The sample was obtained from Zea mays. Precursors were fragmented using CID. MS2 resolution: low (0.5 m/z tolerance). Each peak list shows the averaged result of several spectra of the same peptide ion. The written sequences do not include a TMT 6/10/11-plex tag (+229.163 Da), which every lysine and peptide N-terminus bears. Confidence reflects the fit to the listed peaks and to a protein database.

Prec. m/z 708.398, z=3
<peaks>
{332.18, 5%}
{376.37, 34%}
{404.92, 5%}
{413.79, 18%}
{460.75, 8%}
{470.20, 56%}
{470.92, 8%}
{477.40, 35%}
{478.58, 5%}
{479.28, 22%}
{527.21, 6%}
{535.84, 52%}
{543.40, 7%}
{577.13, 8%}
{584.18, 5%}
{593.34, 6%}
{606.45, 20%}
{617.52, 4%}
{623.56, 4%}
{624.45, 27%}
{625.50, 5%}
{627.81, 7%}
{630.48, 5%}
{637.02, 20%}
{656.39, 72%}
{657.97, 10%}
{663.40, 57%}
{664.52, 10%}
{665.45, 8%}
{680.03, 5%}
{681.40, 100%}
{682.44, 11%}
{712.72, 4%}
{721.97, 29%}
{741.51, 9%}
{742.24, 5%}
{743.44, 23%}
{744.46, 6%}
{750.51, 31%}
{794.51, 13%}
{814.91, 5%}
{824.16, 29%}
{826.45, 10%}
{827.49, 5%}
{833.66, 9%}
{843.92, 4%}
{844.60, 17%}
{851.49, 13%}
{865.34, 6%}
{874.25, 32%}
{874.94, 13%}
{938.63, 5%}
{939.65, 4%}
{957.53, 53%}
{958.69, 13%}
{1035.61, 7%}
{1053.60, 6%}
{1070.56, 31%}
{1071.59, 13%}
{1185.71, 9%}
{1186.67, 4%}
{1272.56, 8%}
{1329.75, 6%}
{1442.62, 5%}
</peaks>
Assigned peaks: y1 +K = 376.37, y2 +T = 477.40, y3 +M(ox) = 624.45, y4 +G = 681.40, y5 +I = 794.51, y6 +G = 851.49, y7 +S = 938.63, y8 +D = 1053.60, b4 = 630.48, b5 +L = 743.44, b6 +T = 844.60, b7 +I = 957.53, b7++ = 479.28, b8 +I = 1070.56, b8++ = 535.84, b9 +D = 1185.71, b9++ = 593.34, b10 +S = 1272.56, b10++ = 637.02, b11 +G = 1329.75, b12++ +I = 721.97, b13++ +G = 750.51, b14++ +M(ox) = 824.16, b15++ +T = 874.25, y3-H2O = 606.45, y4-H2O = 663.40, y8-H2O = 1035.61, b6-H2O = 826.45, b11-H2O++ = 656.39, b13-H2O++ = 741.51, y2 isotope = 478.58, y3 isotope = 625.50, y4-H2O isotope = 664.52, y4 isotope = 682.44, b5 isotope = 744.46, b7 isotope = 958.69, b8 isotope = 1071.59, b9 isotope = 1186.67
Potential peptides:
* ANNTLTIIDSGIGM(ox)TK, 99%
PTMs: oxidation on M14
Calculated monoisotopic mass: 2122.1710 Da
Intensity explained: 79%
Bonds covered: 12 of 15
Order not fixed by the main ion series: A1-T4